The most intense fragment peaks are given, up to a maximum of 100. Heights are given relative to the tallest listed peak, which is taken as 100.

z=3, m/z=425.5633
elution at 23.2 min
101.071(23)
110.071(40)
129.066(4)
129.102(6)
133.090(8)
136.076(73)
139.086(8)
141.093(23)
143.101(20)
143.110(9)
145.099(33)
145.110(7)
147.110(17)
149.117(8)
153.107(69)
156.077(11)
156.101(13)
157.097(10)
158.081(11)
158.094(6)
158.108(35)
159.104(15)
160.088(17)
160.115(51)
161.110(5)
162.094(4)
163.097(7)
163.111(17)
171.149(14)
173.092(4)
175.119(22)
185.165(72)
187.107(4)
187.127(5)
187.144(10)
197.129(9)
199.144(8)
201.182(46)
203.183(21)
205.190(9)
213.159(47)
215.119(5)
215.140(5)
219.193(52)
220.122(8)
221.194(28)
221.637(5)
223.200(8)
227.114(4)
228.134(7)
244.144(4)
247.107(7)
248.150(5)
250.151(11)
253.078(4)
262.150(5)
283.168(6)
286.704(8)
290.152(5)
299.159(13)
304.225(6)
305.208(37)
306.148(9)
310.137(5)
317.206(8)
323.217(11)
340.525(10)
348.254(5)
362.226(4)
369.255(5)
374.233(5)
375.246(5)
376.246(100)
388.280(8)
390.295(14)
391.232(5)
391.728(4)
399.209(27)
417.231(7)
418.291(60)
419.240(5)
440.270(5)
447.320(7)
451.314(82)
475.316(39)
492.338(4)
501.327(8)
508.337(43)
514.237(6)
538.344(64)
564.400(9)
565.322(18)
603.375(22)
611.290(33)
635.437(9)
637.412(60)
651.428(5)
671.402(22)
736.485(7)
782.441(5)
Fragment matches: [(175.119, "y1 +R"), (262.150, "y2 +S"), (399.209, "y3 +H"), (514.237, "y4 +D"), (611.290, "y5 +P"), (306.148, "y5++"), (418.291, "b1 +(+304.21)-L"), (565.322, "b2 +M(+15.99)"), (158.094, "y1-NH3"), (244.144, "y2-H2O"), (390.295, "a1"), (110.071, "Imm-H")]
Rank 1: (+304.21)-LM(+15.99)VPDHSR
ID confidence: 90%
PTMs: an iTRAQ 8-plex tag on the N-terminus and oxidation on M2
Chemical formula: C47[13C]7H91N16[15N]O16S
Calculated mass: 1273.6756 Da
Precursor mass error: -5.9 ppm
Matched intensity: 14%
Organism: Penaeus vannamei
Measured neutral mass: 1273.668 Da

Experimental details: Derived from Penaeus vannamei. Sample details: material: hepatopancreas; treatment: white spot syndrome virus infection; time: 12 h post infection. Cleaved with trypsin. Instrument | Q Exactive HF.